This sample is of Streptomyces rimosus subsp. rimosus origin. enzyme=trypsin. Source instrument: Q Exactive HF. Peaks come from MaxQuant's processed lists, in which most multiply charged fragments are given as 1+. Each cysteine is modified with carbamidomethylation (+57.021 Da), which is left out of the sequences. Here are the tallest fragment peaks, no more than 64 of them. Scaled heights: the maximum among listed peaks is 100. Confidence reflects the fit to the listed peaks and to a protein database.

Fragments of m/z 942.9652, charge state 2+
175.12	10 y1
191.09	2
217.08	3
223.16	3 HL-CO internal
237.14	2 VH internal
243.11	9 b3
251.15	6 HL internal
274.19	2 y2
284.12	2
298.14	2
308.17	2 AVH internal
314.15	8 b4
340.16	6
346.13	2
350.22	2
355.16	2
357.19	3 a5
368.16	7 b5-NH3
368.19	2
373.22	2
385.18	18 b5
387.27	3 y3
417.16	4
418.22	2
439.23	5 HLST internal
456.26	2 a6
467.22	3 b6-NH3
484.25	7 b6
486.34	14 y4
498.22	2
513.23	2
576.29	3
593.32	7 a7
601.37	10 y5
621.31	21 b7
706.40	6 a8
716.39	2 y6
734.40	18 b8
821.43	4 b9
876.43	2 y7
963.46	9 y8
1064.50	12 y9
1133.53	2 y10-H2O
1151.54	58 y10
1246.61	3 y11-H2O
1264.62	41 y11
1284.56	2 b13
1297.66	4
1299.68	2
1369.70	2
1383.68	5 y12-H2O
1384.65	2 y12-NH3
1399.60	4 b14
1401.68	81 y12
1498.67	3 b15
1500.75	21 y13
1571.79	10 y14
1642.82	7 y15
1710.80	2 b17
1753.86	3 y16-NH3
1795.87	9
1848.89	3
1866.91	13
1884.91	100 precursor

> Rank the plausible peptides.
1. GGQAAVHLSTSCDDVLVR [0.99]